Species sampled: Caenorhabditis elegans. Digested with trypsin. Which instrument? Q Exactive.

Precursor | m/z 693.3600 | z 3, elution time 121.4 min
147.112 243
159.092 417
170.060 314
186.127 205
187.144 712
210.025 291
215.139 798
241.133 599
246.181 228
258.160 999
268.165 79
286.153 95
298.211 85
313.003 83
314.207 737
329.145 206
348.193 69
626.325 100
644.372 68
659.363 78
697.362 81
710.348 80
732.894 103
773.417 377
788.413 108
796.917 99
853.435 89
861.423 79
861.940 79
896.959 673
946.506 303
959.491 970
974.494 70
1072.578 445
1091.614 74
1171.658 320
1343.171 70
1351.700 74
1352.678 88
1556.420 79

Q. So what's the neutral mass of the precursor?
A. 2077.058 Da, calculated as (m/z − 1.00728) × 3.

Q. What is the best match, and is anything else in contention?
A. WVAEQLEMDKDQFVIVK
Match confidence: 0.99
Lower-ranked matches: none found

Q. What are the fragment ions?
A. 258.160 (a2), 896.959 (y15 2+), 159.092 (imm W), 946.506 (y16 2+), 147.112 (y1), 246.181 (y2), 329.145 (internal AEQ), 788.413 (y13-NH3 2+), 732.894 (y12 2+), 796.917 (y13 2+), 286.153 (b2), 710.348 (b6-NH3), 1351.700 (y11), 1091.614 (y9)

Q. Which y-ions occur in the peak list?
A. y1, y2, y9, y11, y12, y13, y15 and y16.